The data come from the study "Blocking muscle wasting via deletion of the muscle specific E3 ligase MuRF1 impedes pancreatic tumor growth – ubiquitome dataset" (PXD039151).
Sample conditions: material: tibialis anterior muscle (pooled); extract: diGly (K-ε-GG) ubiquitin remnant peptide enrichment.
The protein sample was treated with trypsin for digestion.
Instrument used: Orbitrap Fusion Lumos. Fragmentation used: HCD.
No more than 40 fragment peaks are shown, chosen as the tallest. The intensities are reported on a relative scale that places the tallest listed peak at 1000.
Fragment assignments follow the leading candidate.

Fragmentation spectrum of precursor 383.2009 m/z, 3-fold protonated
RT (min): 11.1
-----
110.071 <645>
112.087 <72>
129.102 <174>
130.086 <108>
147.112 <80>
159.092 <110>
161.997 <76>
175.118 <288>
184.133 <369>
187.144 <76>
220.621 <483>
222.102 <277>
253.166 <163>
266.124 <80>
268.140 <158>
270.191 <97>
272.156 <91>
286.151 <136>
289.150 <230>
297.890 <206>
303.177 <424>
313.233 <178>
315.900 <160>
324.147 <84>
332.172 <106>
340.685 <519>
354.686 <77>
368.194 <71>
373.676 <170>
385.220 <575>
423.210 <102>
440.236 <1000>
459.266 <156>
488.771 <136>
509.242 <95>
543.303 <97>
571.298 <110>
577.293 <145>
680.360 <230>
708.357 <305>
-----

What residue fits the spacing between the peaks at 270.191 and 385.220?
The gap comes to 115.029. The residue that fits is aspartate (D), residue mass 115.027.

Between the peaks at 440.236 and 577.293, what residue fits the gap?
Subtraction gives 137.057, which matches the residue mass of histidine (H) (137.059).

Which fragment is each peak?
175.118 is y1 | 303.177 is y2 | 440.236 is y3 | 220.621 is y3 2+ | 577.293 is y4 | 289.150 is y4 2+ | 270.191 is b2 | 385.220 is b3 | 571.298 is b4 | 286.151 is b4 2+ | 708.357 is b5 | 423.210 is b6 2+ | 373.676 is y5-NH3 2+ | 509.242 is y7-NH3 2+ | 253.166 is b2-NH3 | 368.194 is b3-NH3 | 543.303 is a4 | 680.360 is a5 | 266.124 is internal-HQ | 324.147 is internal-WH | 110.071 is imm(H) | 112.087 is imm(R-NH3) | 159.092 is imm(W)

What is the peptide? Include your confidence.
LRDWHHQR
P(correct): 99%

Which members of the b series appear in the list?
b2, b3, b4, b5 and b6.

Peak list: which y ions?
y1, y2, y3 and y4.

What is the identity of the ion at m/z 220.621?
At m/z 220.621: y3 2+, corresponding to the last 3 residues (HQR), charge 2+.

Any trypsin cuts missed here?
Uncut after R2; total 1.